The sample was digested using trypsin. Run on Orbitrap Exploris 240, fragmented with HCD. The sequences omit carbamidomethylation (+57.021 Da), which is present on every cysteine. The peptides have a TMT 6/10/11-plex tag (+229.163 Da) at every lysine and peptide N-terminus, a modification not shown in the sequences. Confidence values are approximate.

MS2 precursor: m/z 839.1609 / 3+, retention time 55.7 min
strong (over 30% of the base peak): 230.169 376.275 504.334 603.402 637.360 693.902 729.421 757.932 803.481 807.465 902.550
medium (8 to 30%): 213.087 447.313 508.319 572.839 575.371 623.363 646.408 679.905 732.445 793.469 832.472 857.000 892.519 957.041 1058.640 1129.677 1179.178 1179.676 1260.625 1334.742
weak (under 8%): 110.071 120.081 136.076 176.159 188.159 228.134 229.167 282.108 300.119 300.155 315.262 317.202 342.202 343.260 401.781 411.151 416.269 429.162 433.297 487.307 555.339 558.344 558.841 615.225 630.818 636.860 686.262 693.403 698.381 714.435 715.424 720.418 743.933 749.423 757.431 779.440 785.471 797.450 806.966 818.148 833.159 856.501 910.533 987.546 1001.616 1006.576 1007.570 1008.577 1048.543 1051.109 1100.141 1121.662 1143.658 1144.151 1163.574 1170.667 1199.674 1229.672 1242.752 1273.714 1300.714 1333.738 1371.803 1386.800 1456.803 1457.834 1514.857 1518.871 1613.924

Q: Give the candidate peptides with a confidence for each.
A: SVGKANEELAGVVAEVQK
Estimated confidence: confident, 99%

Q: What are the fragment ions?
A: {"VQ internal": 228.13, "tag ion": 230.17, "VAE internal": 300.16, "b1": 317.20, "y1": 376.28, "b2": 416.27, "y2-NH3": 487.31, "y2": 504.33, "b6 2+": 508.32, "b7 2+": 572.84, "y3": 603.40, "b8 2+": 637.36, "b9 2+": 693.90, "y4-H2O": 714.44, "y4-NH3": 715.42, "b10-H2O 2+": 720.42, "b10 2+": 729.42, "y4": 732.45, "b11-NH3 2+": 749.42, "b11 2+": 757.93, "y5-H2O": 785.47, "y5": 803.48, "b12 2+": 807.47, "precursor-H2O 3+": 833.16, "b13 2+": 857.00, "b14 2+": 892.52, "y6": 902.55, "b15 2+": 957.04, "y7": 1001.62, "b16 2+": 1006.58, "y8": 1058.64, "y17 2+": 1100.14, "y9": 1129.68, "y10": 1242.75, "b8": 1273.71, "y11": 1371.80, "b9": 1386.80, "b10": 1457.83, "b11": 1514.86, "b12": 1613.92}

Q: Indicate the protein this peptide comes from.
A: Arginase-1 (Arg1, Q61176), residues 72 to 89.